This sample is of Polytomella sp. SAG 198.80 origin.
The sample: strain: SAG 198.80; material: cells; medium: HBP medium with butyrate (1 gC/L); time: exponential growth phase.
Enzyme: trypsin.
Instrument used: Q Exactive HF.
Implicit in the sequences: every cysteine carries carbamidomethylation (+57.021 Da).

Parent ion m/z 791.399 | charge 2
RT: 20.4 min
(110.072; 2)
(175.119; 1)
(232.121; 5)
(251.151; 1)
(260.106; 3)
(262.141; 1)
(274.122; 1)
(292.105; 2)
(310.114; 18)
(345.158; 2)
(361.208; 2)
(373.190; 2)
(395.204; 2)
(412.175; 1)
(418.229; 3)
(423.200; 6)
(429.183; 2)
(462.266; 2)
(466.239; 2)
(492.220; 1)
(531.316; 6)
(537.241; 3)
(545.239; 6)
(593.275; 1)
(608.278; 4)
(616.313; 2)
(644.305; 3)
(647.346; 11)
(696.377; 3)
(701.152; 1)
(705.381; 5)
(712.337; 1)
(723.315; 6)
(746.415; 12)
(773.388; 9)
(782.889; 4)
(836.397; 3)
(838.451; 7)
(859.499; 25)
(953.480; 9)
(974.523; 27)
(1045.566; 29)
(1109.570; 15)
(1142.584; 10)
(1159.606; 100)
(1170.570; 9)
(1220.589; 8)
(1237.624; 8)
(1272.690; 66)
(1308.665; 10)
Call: CLAQGVDAAHIVDGR
ID confidence: good
Not ruled out: none in contention
Molecular formula: C65H108N22O22S
Explained intensity: 15%
Precursor neutral mass: 1580.783 Da
Identified fragments: 1109.57 -> y11; 1308.67 -> y13; 953.48 -> y9; 1237.62 -> y12; 1220.59 -> y12-NH3; 838.45 -> y8; 782.89 -> precursor-NH3^2; 696.38 -> y6; 110.07 -> H immonium; 345.16 -> b3; 175.12 -> y1; 274.12 -> b2